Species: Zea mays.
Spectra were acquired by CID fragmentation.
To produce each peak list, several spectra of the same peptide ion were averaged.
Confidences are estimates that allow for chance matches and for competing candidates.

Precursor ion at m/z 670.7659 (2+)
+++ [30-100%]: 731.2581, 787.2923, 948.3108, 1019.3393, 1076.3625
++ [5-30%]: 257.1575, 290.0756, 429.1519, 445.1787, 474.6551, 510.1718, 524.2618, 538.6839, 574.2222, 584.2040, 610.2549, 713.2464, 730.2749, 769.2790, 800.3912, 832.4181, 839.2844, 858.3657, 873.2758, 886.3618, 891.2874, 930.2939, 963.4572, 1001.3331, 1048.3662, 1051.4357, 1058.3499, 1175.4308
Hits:
  EC[Carbamidomethyl]PNTEC[Carbamidomethyl]GAGVF	99%
Monoisotopic mass: 1339.5173 Da
Intensity explained: 58%
Protein match: Ubiquitin-ribosomal protein eS31 fusion protein (UBF9, P27923)
Species: Zea mays
Order not fixed by the main ion series: E1-C2, P3-E6
Explained peaks: b10 1076.36; b9 1019.34; b6 731.26; b8 948.31; b6-H2O 713.25; b7 891.29; y6 610.25; b10-H2O 1058.35; b8-H2O 930.29; b5-H2O 584.20; b2 290.08; b11 1175.43; b9-H2O 1001.33; b7-H2O 873.28; y10 1051.44; a10 1048.37